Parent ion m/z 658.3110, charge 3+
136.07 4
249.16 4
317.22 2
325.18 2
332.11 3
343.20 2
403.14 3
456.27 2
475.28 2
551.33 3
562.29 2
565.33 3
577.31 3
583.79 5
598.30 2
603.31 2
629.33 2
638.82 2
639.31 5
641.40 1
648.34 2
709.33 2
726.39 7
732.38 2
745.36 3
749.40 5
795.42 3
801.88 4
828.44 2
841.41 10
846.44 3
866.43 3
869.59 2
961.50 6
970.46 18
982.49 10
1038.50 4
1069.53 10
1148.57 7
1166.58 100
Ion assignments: 1166.58 = y9, 970.46 = y7, 1069.53 = y8, 841.41 = y6, 726.39 = y5, 1148.57 = y9-H2O, 583.79 = y9 2+, 639.31 = y10-NH3 2+, 249.16 = a2, 136.07 = Y immonium, 403.14 = internal-SDEA, 332.11 = internal-SDE, 638.82 = y10-H2O 2+, 325.18 = internal-QPV, 562.29 = y4-NH3
Putative IDs:
- IYSDEAQPVEDFFREK, 90%
Modified residues: none
Chemical formula: C89H129N21O30
Monoisotopic mass: 1971.9214 Da
Precursor error: -5.2 ppm
Intensity explained: 71%
Cleavages seen: 5 of 15
Order not fixed by the main ion series: I1-Q7, F12-K16

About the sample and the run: The sample derives from Polytomella sp. SAG 198.80. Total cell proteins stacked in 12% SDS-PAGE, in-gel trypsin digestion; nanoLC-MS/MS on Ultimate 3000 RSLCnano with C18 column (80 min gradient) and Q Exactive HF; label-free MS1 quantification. Sample details: strain: SAG 198.80; material: cells; medium: HAP medium with acetate (1 gC/L); time: exponential growth phase. Cleavage enzyme: trypsin. For these measurements the instrument was Q Exactive HF.